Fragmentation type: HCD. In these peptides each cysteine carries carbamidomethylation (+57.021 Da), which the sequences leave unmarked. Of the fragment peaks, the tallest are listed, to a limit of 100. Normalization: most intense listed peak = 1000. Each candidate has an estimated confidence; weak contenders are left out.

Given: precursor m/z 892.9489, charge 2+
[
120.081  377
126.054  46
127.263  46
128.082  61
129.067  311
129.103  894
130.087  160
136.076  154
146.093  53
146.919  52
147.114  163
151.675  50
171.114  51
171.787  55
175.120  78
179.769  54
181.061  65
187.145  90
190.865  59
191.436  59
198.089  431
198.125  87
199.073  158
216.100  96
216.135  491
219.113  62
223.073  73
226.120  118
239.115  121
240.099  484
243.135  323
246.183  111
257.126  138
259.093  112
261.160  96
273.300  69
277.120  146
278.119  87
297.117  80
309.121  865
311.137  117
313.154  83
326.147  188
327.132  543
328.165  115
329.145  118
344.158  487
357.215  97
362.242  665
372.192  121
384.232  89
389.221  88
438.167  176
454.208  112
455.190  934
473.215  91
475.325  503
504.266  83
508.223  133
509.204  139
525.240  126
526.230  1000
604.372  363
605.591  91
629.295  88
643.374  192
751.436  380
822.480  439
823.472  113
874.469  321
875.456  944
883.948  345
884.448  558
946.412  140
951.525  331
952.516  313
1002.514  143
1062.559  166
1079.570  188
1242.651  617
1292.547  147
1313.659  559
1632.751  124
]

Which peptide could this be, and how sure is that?
QSQQAYQEAFEISKK
How sure: 99%
Lower-ranked matches: none

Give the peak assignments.
b5-NH3+ = 526.230, b4-NH3+ = 455.190, y1-H2O+ = 129.103, y3+ = 362.242, y10+ = 1242.651, y11+ = 1313.659, precursor-NH3++ = 884.448, b3-NH3+ = 327.132, y4+ = 475.325, int SK = 216.135, b3+ = 344.158, y7+ = 822.480, b2-H2O+ = 198.089, y6+ = 751.436, imm(F) = 120.081, y5+ = 604.372, precursor-H2O++ = 883.948, y8+ = 951.525, int EI = 243.135, b3-H2O+ = 326.147, y9+ = 1079.570, y9-NH3+ = 1062.559, y1+ = 147.114, y1-NH3+ = 130.087, b2-NH3+ = 199.073, imm(Y) = 136.076, b11-H2O+ = 1292.547, int FE = 277.120, b8-NH3+ = 946.412, int QQ = 257.126, b5-H2O+ = 525.240, int QEA = 329.145, int QEA-H2O = 311.137, int QQA = 328.165, b4-H2O+ = 454.208, b2+ = 216.100, int SK-H2O = 198.125, int AF = 219.113

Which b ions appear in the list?
b2 and b3.

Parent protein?
14-3-3 protein zeta/delta (YWHAZ, P63104), residues 144 to 158.